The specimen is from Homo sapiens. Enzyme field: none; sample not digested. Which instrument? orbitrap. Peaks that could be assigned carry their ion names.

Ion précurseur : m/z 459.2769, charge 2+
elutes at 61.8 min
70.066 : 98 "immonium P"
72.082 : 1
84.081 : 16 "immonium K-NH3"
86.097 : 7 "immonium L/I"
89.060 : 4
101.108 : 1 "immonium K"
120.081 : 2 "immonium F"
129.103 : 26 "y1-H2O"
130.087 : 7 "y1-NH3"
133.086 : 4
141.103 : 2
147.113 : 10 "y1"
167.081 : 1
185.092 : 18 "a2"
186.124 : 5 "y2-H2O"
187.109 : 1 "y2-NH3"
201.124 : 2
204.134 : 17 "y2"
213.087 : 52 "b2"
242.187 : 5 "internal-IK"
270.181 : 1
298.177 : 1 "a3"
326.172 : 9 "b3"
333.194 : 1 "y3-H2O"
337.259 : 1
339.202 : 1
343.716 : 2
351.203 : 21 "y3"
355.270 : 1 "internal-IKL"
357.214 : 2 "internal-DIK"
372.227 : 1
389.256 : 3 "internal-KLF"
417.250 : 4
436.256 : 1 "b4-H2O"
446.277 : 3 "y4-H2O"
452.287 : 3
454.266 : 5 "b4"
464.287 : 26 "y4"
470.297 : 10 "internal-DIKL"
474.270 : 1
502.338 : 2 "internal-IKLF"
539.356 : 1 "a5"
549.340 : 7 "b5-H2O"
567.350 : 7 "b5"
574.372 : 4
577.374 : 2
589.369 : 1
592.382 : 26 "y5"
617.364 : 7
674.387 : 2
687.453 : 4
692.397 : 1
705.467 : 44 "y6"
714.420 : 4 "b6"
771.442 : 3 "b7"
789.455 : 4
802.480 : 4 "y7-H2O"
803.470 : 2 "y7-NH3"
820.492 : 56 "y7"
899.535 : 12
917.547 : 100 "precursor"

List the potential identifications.
PDIKLFGK, probability 0.99

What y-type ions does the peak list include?
y1, y2, y3, y4, y5, y6 and y7.